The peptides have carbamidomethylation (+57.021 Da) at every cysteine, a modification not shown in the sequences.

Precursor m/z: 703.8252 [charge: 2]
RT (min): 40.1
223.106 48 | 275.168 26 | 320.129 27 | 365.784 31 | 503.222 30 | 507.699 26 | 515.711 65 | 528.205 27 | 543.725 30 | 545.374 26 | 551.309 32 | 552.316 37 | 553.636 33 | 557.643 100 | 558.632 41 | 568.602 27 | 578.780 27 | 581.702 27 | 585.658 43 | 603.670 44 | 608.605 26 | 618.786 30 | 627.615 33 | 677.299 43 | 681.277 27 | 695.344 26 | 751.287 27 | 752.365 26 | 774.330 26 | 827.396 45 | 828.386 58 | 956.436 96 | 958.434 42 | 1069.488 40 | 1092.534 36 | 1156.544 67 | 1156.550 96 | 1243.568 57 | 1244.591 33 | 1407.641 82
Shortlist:
#1 YSSLEM[+15.9949]EYLQK (99%)
Molecular formula: C62H95N13O22S
Monoisotopic mass: 1405.6435 Da
Precursor mass error: -5.5 ppm
Explained intensity: 27%
Backbone bonds with an ion: 6 of 10
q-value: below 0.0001
Taxon: Bos taurus
Measured neutral mass: 1405.636 Da
Order taken from the database: S3-L4, M6-E7, Y8-L9, Q10-K11
Explained peaks: 223.106 (a2); 275.168 (y2); 320.129 (b3-H2O); 551.309 (y4); 578.780 (y9++); 827.396 (y6); 956.436 (y7); 1156.550 (y9); 1243.568 (y10)

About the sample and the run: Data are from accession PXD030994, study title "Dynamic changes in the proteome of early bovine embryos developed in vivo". Sample from Bos taurus. Embryo pools lysed, reduced, alkylated and Trypsin/LysC digested with PreOmics iST kit; one embryo-equivalent (~300 ng) on Aurora C18 nanoLC column, 120 min gradient, timsTOF Pro DDA-PASEF; spectral counting quantification. The sample: strain: Holstein (donor dams); material: pooled embryos; setting: developed in vivo; time: blastocyst. Digestion of the proteins employed trypsin. Spectra were acquired on timsTOF Pro.